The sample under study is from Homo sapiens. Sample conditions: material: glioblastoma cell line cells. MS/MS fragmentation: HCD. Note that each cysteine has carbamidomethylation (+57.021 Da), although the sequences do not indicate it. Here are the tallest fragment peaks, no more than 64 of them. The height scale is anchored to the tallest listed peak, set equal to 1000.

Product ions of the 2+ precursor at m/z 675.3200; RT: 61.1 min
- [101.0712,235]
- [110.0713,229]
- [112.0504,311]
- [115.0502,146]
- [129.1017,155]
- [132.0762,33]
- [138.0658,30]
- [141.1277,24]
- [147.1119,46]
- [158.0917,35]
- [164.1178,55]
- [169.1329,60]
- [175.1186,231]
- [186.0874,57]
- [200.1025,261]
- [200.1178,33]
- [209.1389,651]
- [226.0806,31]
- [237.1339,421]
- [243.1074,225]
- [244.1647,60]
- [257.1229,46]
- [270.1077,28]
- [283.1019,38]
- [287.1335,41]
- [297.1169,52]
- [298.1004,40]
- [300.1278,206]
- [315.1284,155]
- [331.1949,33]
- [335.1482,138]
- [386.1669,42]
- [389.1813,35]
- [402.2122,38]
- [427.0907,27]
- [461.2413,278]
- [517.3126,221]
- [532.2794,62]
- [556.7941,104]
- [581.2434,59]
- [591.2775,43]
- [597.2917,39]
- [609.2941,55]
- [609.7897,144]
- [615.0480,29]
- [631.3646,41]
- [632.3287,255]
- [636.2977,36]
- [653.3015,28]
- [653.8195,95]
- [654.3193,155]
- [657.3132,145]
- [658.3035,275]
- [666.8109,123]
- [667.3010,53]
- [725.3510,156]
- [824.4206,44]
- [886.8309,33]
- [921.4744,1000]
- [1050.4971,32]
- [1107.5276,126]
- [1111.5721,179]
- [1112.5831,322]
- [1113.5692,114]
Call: (+43.01)-AQGEPVAGHESPK (90%)
PTMs: carbamylation on the N-terminus
Elemental formula: C56H88N18O21
Calculated monoisotopic mass: 1348.6371 Da
Bond coverage: 11 of 12
Protein: Protein transport protein Sec31A (SEC31A, O94979)
Species: Homo sapiens
Neutral mass: 1348.625 Da
Order not fixed by the main ion series: H9-E10
Annotated peaks:
- [101.0712,235] "imm(Q)"
- [110.0713,229] "imm(H)"
- [112.0504,311] "?"
- [115.0502,146] "b1"
- [129.1017,155] "y1-18"
- [132.0762,33] "?"
- [138.0658,30] "?"
- [141.1277,24] "?"
- [147.1119,46] "y1"
- [158.0917,35] "?"
- [164.1178,55] "?"
- [169.1329,60] "?"
- [175.1186,231] "?"
- [186.0874,57] "?"
- [200.1025,261] "?"
- [200.1178,33] "?"
- [209.1389,651] "?"
- [226.0806,31] "b2-17"
- [237.1339,421] "?"
- [243.1074,225] "b2"
- [244.1647,60] "y2"
- [257.1229,46] "?"
- [270.1077,28] "?"
- [283.1019,38] "b3-17"
- [287.1335,41] "?"
- [297.1169,52] "int(QGE-18)"
- [298.1004,40] "?"
- [300.1278,206] "b3"
- [315.1284,155] "int(QGE)"
- [331.1949,33] "y3"
- [335.1482,138] "?"
- [386.1669,42] "?"
- [389.1813,35] "?"
- [402.2122,38] "?"
- [427.0907,27] "?"
- [461.2413,278] "y9^2+"
- [517.3126,221] "?"
- [532.2794,62] "?"
- [556.7941,104] "?"
- [581.2434,59] "?"
- [591.2775,43] "?"
- [597.2917,39] "y5"
- [609.2941,55] "y12-18^2+"
- [609.7897,144] "y12-17^2+"
- [615.0480,29] "?"
- [631.3646,41] "?"
- [632.3287,255] "?"
- [636.2977,36] "y6-18"
- [653.3015,28] "?"
- [653.8195,95] "?"
- [654.3193,155] "y6"
- [657.3132,145] "?"
- [658.3035,275] "?"
- [666.8109,123] "p-17^2+"
- [667.3010,53] "?"
- [725.3510,156] "y7"
- [824.4206,44] "y8"
- [886.8309,33] "?"
- [921.4744,1000] "y9"
- [1050.4971,32] "?"
- [1107.5276,126] "y11"
- [1111.5721,179] "?"
- [1112.5831,322] "?"
- [1113.5692,114] "?"